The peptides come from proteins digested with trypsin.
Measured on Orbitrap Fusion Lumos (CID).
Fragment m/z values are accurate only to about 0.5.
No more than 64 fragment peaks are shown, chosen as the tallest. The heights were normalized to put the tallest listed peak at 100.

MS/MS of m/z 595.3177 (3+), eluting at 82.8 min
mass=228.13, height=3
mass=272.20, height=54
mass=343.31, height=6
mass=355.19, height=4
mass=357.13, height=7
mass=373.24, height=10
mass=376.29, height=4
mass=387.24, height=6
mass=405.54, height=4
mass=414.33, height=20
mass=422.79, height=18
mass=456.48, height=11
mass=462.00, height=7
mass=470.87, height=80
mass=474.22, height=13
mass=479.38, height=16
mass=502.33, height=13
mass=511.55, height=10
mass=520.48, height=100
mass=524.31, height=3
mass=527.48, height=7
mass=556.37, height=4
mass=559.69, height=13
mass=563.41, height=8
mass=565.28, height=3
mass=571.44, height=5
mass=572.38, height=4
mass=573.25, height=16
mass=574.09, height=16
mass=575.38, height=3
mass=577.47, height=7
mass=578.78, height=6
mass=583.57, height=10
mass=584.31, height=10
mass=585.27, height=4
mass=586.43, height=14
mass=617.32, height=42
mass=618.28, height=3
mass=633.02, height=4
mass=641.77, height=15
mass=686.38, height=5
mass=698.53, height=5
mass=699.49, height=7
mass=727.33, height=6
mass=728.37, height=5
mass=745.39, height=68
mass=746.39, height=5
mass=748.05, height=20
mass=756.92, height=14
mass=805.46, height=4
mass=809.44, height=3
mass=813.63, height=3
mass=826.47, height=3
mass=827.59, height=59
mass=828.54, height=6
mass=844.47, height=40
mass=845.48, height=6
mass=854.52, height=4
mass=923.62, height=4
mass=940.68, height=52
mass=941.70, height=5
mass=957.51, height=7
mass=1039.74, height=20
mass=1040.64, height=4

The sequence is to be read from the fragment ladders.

Since the precursor at m/z 595.3177 has charge 3+, its neutral mass is 1782.931 Da.

Beginning at water plus a proton (19.018), read the y ions from the C-terminus:
y2 272.20: +253.18 = a gap that could be P + R
y3 387.24: +115.04 = D
y4 502.33: +115.09 = D
y5 617.32: +114.99 = D
y6 745.39: +128.07 = Q
y7 844.47: +99.08 = V
y8 957.51: +113.04 = L/I
Spacing between the final y ion and MH+: 826.43 = a gap that this step does not resolve

Starting from a proton (1.007), the b series reads from the N-terminus:
b1 343.31: +342.30 = L/I with the terminal +229.16
b2 456.48: +113.17 = L/I
b3 527.48: +71.00 = A
b5 698.53: +171.05 = a gap that could be G + N
b6 827.59: +129.06 = E
b7 940.68: +113.09 = L/I
b8 1039.74: +99.06 = V

Putting the steps together: [TMT6plex]-LLA[171.05]ELVQDDD[253.18]. This is not a full sequence. I and L are not distinguished.

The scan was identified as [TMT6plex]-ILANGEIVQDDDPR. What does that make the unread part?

171.05: NG, 171.064 by calculation
253.18: PR, 253.154 by calculation
Its calculated mass is 1782.931 Da, and the precursor gives 1782.931.

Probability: 0.99
Peaks accounted for:
| m/z | ion |
|---|---|
| 272.20 | y2+ |
| 387.24 | y3+ |
| 502.33 | y4+ |
| 617.32 | y5+ |
| 745.39 | y6+ |
| 373.24 | y6++ |
| 844.47 | y7+ |
| 422.79 | y7++ |
| 957.51 | y8+ |
| 479.38 | y8++ |
| 343.31 | b1+ |
| 456.48 | b2+ |
| 527.48 | b3+ |
| 698.53 | b5+ |
| 827.59 | b6+ |
| 940.68 | b7+ |
| 470.87 | b7++ |
| 1039.74 | b8+ |
| 520.48 | b8++ |
| 584.31 | b9++ |
| 641.77 | b10++ |
| 699.49 | b11++ |
| 756.92 | b12++ |
| 805.46 | b13++ |
| 826.47 | y7-H2O+ |
| 923.62 | b7-NH3+ |
| 511.55 | b8-H2O++ |
| 748.05 | b12-H2O++ |
| 618.28 | y5+ 13C |
| 746.39 | y6+ 13C |
| 828.54 | b6+ 13C |
| 845.48 | y7+ 13C |
| 941.70 | b7+ 13C |
| 1040.64 | b8+ 13C |